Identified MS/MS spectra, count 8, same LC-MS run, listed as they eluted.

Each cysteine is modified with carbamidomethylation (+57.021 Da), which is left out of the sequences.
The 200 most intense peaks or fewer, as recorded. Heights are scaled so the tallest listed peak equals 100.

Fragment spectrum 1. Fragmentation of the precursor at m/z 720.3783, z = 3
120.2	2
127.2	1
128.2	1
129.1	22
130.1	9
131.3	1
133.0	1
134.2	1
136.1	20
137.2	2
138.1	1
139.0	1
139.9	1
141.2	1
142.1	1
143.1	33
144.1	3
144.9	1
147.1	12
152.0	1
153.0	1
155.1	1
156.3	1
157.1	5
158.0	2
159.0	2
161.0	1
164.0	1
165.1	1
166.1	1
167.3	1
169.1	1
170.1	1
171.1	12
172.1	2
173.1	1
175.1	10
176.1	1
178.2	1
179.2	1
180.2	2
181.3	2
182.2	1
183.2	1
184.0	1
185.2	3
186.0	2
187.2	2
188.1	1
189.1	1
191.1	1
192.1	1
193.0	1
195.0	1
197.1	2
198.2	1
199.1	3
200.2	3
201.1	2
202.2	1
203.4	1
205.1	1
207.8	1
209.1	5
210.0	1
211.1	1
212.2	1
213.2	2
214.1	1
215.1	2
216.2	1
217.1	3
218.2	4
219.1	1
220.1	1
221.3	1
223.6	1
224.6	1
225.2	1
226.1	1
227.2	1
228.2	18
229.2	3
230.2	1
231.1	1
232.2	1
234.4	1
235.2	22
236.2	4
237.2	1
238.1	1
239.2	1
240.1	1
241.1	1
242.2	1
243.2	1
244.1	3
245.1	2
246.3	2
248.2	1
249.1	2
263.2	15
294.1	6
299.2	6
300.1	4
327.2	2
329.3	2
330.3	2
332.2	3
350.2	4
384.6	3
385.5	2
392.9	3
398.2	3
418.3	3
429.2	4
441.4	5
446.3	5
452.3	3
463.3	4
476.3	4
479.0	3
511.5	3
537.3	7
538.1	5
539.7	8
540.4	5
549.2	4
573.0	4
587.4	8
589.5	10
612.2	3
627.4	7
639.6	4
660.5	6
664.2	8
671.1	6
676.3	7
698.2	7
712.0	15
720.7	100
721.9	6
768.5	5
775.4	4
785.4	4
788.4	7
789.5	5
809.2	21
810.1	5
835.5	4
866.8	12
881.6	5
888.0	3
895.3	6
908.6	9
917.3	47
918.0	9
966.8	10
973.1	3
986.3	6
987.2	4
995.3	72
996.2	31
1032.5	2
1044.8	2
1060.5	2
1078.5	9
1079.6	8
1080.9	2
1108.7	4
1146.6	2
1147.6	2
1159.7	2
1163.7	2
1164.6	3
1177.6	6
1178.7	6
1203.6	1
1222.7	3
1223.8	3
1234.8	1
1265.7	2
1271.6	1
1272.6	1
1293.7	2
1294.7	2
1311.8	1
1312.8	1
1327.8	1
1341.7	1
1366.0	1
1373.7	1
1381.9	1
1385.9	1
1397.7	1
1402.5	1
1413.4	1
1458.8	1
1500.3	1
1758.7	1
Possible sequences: {"AVGVTDTTFRDAHQSLLATR": 0.99}
Mass error: -0.0 ppm | Order not fixed by the main ion series: A1-V2, T7-D11, A12-H13, S15-T19
Ion assignments: imm F = 120.2; a2 = 143.1; y1-H2O = 157.1; b2 = 171.1; y1 = 175.1; a3 = 200.2; b3 = 228.2; a4 = 299.2; b4 = 327.2; y14 3+ = 539.7; y6 = 660.5; y7 = 788.4; y14 2+ = 809.2; y15 2+ = 866.8; y16 2+ = 917.3; y17 2+ = 966.8; y18 2+ = 995.3; b11 = 1163.7

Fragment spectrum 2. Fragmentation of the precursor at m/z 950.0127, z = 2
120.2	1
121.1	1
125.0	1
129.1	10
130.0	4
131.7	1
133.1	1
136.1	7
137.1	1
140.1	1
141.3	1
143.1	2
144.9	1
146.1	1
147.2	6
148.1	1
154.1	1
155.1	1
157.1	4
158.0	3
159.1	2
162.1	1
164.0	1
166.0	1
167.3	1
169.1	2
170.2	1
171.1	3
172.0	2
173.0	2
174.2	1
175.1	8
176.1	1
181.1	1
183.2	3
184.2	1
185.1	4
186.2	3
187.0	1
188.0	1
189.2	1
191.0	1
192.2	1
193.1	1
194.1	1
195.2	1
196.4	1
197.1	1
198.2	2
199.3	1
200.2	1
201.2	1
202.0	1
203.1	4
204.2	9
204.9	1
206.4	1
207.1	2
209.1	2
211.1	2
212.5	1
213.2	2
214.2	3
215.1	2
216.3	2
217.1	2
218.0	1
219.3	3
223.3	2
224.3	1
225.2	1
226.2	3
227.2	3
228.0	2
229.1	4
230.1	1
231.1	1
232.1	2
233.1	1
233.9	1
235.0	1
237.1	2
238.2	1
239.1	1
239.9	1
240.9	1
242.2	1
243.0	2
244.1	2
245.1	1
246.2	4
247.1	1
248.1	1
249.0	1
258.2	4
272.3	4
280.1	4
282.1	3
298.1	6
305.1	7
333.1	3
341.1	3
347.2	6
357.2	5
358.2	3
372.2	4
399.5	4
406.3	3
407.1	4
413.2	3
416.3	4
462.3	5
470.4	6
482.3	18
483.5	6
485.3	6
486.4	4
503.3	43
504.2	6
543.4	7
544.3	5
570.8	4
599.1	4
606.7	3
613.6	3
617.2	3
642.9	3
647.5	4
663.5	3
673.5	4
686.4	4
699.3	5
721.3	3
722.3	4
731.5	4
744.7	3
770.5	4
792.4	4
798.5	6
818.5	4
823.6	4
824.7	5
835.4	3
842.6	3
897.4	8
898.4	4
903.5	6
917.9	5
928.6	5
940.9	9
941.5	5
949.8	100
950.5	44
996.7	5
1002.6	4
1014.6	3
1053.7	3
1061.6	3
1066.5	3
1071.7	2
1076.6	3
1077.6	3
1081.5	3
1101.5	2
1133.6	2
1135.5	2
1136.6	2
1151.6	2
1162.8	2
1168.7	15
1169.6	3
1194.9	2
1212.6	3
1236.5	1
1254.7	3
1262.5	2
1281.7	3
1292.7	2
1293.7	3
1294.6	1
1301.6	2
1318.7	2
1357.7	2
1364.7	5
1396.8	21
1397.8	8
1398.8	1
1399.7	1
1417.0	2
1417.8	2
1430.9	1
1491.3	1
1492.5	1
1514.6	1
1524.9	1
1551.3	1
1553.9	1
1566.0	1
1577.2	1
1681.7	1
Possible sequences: {"LRAEGATVVVGDIDPTTGK": 0.99}
Mass error: -0.0 ppm | From protein: Short chain dehydrogenase (MSMEG_2598, A0QVJ7) | Order not fixed by the main ion series: L1-E4, G5-T7
Ion assignments: y1-H2O = 129.1; y1 = 147.2; y2 = 204.2; a2 = 242.2; y3 = 305.1; y4 = 406.3; b4 = 470.4; y5-H2O = 485.3; y5 = 503.3; y5 13C = 504.2; b7 = 699.3; y7 = 731.5; a8 = 770.5; b8 = 798.5; b9 = 897.4; b9 13C = 898.4; y9 = 903.5; precursor-H2O 2+ = 940.9; b10 = 996.7; y10 = 1002.6; b11 = 1053.7; b12-NH3 = 1151.6; b12 = 1168.7; b12 13C = 1169.6; b13 = 1281.7; b14 = 1396.8; b14 13C = 1397.8

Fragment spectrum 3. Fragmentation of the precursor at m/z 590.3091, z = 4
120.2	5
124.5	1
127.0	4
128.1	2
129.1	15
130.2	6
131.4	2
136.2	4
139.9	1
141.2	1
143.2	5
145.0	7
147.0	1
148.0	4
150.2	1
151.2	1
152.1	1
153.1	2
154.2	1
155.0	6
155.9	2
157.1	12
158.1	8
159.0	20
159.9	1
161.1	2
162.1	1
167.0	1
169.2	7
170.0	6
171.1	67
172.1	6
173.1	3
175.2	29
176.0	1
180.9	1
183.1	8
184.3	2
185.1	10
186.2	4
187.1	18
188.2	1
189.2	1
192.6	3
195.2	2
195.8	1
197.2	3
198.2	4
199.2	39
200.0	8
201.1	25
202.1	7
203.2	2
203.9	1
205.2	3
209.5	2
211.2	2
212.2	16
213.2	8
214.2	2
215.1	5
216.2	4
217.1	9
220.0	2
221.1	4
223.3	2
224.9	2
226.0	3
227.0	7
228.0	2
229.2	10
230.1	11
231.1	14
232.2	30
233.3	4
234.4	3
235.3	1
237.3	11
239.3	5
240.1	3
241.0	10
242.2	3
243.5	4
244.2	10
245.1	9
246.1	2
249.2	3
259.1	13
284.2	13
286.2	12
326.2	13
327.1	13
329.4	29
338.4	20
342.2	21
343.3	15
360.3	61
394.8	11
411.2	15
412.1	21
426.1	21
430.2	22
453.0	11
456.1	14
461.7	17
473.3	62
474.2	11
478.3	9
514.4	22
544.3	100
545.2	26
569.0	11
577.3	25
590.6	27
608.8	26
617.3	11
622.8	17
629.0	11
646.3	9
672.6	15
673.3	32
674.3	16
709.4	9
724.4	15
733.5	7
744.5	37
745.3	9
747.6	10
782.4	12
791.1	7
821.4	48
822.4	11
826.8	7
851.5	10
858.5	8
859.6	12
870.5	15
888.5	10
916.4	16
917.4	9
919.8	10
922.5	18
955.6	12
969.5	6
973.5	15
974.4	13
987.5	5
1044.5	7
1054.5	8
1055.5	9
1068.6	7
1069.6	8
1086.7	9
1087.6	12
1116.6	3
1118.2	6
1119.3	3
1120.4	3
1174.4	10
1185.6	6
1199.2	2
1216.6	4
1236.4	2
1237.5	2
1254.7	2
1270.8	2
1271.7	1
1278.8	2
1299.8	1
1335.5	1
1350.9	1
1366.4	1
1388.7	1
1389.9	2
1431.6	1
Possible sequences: {"VVVTKDETTIVEGAGDAEAIQGR": 0.99}
Mass error: -0.1 ppm | From protein: Chaperonin GroEL 2 (groEL2, A0QQU5) | Order not fixed by the main ion series: V3-T9, G15-D16
Ion assignments: a2 = 171.1; y1 = 175.2; b2 = 199.2; y2 = 232.2; y4 2+ = 237.3; y3-H2O = 342.2; y3 = 360.3; y4 = 473.3; y4 13C = 474.2; y5 = 544.3; y5 13C = 545.2; y6 = 673.3; y6 13C = 674.3; y7 = 744.5; y7 13C = 745.3; y9 = 916.4; y9 13C = 917.4; y10-H2O = 969.5; b9 = 973.5; y10 = 987.5; y11 = 1044.5; b10-H2O = 1068.6; b10-NH3 = 1069.6; b10 = 1086.7; b11 = 1185.6; y13-H2O = 1254.7

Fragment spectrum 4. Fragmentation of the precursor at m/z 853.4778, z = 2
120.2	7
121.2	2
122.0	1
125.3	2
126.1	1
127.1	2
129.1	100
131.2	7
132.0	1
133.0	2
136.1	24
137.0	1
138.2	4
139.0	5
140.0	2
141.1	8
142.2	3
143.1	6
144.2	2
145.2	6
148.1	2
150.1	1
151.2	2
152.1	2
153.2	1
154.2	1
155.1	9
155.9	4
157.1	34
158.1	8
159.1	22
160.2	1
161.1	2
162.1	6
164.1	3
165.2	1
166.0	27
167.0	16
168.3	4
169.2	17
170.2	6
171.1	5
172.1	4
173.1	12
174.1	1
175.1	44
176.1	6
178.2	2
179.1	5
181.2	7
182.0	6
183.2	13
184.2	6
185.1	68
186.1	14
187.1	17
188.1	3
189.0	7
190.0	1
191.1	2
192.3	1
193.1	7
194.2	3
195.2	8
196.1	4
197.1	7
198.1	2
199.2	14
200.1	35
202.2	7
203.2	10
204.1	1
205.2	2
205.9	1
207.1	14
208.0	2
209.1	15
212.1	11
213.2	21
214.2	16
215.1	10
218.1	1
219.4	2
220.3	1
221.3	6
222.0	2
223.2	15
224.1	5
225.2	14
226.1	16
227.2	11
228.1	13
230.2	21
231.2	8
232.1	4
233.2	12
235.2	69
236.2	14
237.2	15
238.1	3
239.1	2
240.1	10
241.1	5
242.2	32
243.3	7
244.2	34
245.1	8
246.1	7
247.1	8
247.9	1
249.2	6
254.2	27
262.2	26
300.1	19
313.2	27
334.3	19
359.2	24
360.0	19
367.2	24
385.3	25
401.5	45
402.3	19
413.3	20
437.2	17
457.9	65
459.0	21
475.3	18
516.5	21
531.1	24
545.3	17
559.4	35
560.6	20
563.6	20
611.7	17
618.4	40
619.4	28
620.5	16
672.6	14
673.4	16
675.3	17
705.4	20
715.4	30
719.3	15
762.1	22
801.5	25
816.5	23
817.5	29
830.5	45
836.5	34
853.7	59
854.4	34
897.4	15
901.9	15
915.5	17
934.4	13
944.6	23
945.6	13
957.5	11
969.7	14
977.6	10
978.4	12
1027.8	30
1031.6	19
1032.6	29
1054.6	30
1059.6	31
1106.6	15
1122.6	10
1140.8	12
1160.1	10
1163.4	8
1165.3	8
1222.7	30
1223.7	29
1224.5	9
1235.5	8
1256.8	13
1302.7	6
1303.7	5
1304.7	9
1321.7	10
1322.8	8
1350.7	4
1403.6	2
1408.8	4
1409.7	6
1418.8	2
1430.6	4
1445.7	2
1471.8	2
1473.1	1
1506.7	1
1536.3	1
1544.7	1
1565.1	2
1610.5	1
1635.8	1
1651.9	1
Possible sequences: {"ALISVYDKTGLADLAR": 0.99}
Mass error: +0.0 ppm | From protein: Bifunctional purine biosynthesis protein PurH (purH, I7GFE4) | Order not fixed by the main ion series: A1-L2, G10-L11, A12-D13, L14-A15
Ion assignments: imm Y = 136.1; a2 = 157.1; y1 = 175.1; b2 = 185.1; y2-H2O = 228.1; y3 = 359.2; b4-H2O = 367.2; b4 = 385.3; y5 = 545.3; y7 = 715.4; y8 = 816.5; y9 = 944.6; y9 13C = 945.6; b10-NH3 = 1031.6; y10 = 1059.6; y11 = 1222.7; y11 13C = 1223.7; y12-NH3 = 1304.7; y12 = 1321.7; y12 13C = 1322.8; y13 = 1408.8

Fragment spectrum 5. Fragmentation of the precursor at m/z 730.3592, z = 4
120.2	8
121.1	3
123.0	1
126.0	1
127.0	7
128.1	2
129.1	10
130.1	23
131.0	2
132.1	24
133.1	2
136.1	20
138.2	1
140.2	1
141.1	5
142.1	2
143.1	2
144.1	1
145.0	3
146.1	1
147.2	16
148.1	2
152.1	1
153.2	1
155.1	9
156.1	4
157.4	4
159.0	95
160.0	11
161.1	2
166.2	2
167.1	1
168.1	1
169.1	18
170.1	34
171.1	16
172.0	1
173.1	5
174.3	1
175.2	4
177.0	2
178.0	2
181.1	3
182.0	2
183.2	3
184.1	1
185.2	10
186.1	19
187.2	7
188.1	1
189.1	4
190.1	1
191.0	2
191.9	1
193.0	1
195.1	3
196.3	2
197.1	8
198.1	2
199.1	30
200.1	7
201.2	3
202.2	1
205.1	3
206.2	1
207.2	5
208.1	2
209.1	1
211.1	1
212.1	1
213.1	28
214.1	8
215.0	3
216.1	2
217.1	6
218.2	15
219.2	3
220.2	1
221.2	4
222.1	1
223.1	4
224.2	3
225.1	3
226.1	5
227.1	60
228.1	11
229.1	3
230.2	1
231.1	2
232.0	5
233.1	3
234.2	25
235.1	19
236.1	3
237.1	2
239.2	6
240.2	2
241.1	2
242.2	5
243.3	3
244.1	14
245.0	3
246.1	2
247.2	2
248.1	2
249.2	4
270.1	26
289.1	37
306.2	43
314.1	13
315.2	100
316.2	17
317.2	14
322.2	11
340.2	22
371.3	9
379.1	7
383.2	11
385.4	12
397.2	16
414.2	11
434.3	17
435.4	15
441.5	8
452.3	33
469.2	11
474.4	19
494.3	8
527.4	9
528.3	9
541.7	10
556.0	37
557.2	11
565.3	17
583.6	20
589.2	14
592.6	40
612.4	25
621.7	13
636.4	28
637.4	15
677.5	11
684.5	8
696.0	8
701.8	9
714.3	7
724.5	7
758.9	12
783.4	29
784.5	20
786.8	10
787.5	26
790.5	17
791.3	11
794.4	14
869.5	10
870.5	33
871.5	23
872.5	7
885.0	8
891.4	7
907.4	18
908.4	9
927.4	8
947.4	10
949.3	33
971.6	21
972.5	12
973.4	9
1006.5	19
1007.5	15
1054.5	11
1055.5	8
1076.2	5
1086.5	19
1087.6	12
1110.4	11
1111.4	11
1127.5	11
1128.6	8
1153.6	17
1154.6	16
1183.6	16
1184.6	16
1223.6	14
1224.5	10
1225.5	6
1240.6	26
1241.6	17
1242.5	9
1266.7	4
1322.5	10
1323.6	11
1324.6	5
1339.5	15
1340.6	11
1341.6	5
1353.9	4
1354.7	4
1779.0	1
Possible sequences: {"WFDTNYHYIVPELGPDTSFALHPAK": 0.99}
Mass error: +0.1 ppm | From protein: 5-methyltetrahydropteroyltriglutamate--homocysteine methyltransferase (metE, A0R6Q9) | Order not fixed by the main ion series: W1-Y8, I9-V10, P11-E12, L13-G14
Ion assignments: imm F = 120.2; y1-H2O = 129.1; y1-NH3 = 130.1; imm Y = 136.1; y1 = 147.2; imm W = 159.0; y2 = 218.2; a2 = 306.2; y3 = 315.2; y4-H2O = 434.3; y4 = 452.3; y5 = 565.3; y11 2+ = 592.6; y6 = 636.4; y6 13C = 637.4; y13 2+ = 677.5; y7 = 783.4; y15 2+ or y21 3+ = 790.5; y8 = 870.5; y8 13C = 871.5; b7-NH3 = 947.4; y9 = 971.6; y9 13C = 972.5; y10 = 1086.5; y10 13C = 1087.6; b8-NH3 = 1110.4; b8 = 1127.5; b8 13C = 1128.6; y11 = 1183.6; b9-NH3 or y12-NH3 = 1223.6; y12 or b9 = 1240.6; b10 = 1339.5; b10 13C = 1340.6

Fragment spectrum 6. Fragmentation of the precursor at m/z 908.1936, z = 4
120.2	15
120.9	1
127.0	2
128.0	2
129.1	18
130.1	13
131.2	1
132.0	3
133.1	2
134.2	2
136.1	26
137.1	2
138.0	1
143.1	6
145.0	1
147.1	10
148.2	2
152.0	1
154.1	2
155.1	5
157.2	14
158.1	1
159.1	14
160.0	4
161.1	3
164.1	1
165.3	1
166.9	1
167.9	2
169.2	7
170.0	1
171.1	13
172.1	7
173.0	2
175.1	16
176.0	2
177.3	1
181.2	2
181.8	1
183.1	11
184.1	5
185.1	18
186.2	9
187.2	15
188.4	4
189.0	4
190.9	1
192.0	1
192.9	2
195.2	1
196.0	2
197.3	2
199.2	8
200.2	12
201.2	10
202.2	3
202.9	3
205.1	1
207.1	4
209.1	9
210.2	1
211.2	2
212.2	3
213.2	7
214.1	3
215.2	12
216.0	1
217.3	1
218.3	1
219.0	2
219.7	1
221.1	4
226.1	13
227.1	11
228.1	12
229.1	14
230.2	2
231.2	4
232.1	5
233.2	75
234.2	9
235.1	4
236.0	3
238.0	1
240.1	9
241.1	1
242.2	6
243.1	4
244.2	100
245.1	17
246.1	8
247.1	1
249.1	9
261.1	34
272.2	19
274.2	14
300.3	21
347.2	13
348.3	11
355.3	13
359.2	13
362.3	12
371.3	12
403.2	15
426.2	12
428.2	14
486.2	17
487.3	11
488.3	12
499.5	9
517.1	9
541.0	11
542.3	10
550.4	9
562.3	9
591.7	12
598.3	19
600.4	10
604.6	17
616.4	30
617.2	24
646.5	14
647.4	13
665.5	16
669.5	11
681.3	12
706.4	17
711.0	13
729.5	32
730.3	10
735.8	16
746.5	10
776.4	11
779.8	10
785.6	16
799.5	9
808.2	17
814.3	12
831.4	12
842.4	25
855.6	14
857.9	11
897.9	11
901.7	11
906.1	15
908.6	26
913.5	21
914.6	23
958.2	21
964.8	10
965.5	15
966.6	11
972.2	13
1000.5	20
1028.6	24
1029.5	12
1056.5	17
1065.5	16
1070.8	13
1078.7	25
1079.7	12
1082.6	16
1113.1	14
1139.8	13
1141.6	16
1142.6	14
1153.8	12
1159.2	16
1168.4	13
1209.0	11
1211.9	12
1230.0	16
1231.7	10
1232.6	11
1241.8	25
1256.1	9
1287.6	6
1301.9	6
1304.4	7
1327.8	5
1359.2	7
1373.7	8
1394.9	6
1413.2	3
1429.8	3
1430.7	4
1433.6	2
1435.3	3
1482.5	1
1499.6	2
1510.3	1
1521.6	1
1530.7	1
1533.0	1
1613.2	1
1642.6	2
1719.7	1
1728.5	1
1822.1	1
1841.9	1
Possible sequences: {"LFTSESVTEGHPDKICDAISDSVLDALLEQDPK": 0.99}
Mass error: -0.0 ppm | From protein: S-adenosylmethionine synthase (metK, A0QWT3) | Order not fixed by the main ion series: L1-F2, S4-S6, V7-C16, D17-D21, S22-V23, E29-Q30
Ion assignments: imm F = 120.2; y1-H2O = 129.1; y1 = 147.1; y2-H2O = 226.1; a2 = 233.2; y2 = 244.2; b2 = 261.1; y3 = 359.2; b3 = 362.3; y5-H2O = 598.3; y5 = 616.4; b6 = 665.5; y6 = 729.5; y6 13C = 730.3; b7-H2O = 746.5; y7 = 842.4; b16 2+ = 901.7; y8 = 913.5; y9 = 1028.6; y9 13C = 1029.5; y10 = 1141.6; y10 13C = 1142.6; b24 2+ = 1301.9; y12 = 1327.8; b25 2+ = 1359.2; b26 2+ = 1394.9

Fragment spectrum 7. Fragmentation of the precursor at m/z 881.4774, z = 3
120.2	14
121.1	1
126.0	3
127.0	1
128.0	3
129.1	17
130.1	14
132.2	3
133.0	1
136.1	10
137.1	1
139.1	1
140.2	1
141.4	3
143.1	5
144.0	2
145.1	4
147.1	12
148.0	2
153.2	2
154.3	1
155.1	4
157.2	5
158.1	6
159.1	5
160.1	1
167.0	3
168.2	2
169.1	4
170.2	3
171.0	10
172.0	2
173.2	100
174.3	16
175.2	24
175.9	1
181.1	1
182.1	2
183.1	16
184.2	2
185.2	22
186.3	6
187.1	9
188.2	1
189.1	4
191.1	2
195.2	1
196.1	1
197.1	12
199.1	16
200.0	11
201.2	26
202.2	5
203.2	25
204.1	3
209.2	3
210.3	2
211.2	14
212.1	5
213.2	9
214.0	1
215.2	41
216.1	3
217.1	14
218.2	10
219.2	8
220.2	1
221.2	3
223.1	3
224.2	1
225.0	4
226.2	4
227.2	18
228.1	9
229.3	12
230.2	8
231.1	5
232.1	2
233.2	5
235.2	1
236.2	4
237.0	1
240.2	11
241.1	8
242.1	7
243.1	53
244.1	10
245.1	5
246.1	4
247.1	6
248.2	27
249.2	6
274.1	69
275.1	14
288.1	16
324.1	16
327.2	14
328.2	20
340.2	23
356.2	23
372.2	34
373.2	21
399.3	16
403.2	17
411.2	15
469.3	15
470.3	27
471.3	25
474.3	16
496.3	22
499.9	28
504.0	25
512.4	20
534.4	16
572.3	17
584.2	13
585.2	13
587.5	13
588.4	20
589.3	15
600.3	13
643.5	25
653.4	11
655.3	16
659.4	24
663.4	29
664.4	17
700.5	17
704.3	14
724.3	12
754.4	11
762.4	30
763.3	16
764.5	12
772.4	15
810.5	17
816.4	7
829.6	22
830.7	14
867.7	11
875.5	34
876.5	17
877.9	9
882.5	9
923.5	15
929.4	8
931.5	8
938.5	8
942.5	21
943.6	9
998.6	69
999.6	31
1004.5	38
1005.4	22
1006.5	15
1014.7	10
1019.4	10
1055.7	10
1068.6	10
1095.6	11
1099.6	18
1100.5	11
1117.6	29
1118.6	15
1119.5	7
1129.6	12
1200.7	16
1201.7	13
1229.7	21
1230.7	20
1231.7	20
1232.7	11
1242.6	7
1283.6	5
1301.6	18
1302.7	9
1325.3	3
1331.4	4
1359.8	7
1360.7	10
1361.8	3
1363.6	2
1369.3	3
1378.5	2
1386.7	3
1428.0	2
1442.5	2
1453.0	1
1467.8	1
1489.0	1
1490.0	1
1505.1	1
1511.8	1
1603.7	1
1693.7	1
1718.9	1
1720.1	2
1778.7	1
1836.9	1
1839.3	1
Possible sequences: {"LEEVEPLLTAFVTTTPELALEQAK": 0.99}
Mass error: +0.1 ppm | From protein: Amidase (amiD, I7FF89) | Order not fixed by the main ion series: L1-E2, V4-E5, P6-L8, T9-A10, P16-E17, L20-A23
Ion assignments: imm F = 120.2; y1-H2O = 129.1; y1 = 147.1; a2 = 215.2; b2 = 243.1; y3-H2O = 328.2; b3 = 372.2; y9 2+ = 499.9; a5 = 572.3; y5 = 588.4; b5 = 600.3; y6 = 659.4; y7 = 772.4; precursor-H2O 3+ = 875.5; b8 = 923.5; y9 = 998.6; y9 13C = 999.6; b10 = 1095.6; y10 = 1099.6; y10 13C = 1100.5; y11 = 1200.7; y11 13C = 1201.7; b11 = 1242.6; y12 = 1301.6; y12 13C = 1302.7

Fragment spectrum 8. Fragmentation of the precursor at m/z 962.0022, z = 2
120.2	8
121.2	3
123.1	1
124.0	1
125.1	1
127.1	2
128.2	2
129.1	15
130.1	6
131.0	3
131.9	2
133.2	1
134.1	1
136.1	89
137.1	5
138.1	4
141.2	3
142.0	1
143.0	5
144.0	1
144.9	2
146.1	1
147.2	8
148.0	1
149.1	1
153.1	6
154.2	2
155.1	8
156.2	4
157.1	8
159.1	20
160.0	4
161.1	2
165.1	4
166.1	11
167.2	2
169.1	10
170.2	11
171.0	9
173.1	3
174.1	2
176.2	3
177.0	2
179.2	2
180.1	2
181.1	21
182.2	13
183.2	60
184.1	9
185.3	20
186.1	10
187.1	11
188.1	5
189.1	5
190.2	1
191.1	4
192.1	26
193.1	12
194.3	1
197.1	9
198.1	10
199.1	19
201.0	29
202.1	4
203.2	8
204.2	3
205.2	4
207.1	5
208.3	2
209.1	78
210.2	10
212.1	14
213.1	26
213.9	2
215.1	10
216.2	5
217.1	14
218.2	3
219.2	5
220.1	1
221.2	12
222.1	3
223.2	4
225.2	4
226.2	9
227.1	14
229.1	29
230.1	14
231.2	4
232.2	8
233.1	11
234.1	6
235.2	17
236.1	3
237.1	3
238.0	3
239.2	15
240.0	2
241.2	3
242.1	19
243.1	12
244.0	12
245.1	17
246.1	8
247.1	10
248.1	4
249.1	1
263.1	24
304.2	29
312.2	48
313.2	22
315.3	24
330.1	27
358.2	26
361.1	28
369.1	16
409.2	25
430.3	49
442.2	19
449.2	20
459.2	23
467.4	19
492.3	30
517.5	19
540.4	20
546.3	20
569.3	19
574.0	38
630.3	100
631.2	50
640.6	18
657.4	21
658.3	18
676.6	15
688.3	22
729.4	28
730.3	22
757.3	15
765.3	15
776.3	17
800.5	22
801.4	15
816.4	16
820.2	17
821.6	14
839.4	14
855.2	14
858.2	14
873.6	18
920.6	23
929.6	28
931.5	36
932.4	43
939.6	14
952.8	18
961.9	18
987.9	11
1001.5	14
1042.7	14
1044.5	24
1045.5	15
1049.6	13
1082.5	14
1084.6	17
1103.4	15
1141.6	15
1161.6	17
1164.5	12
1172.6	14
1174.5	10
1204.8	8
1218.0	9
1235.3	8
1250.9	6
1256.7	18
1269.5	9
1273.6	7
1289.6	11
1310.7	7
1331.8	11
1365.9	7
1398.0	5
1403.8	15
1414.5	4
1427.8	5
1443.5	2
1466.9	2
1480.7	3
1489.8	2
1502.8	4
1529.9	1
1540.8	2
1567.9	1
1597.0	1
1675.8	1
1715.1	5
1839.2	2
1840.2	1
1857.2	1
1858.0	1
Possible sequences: {"AHPDVFDVLLQVLDEGR": 0.90}
Mass error: +0.0 ppm | From protein: Chaperone protein ClpB (clpB, I7G296) | Order not fixed by the main ion series: A1-H2, P3-D4, V12-D14, G16-R17
Ion assignments: imm F = 120.2; y1-H2O = 157.1; a2 = 181.1; b2-H2O = 191.1; b2 = 209.1; y2-NH3 = 215.1; y2 = 232.2; y3 = 361.1; y4-NH3 = 459.2; a5 = 492.3; y6 = 688.3; y7 = 816.4; y15 2+ = 858.2; y8 = 929.6; y9 = 1042.7; y10 = 1141.6; y11 = 1256.7; y12 = 1403.8; y13 = 1502.8

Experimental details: The sample comes from Mycolicibacterium smegmatis. Digestion protease: trypsin. The measurements were made on Orbitrap Fusion. Fragment m/z values are accurate only to about 0.5.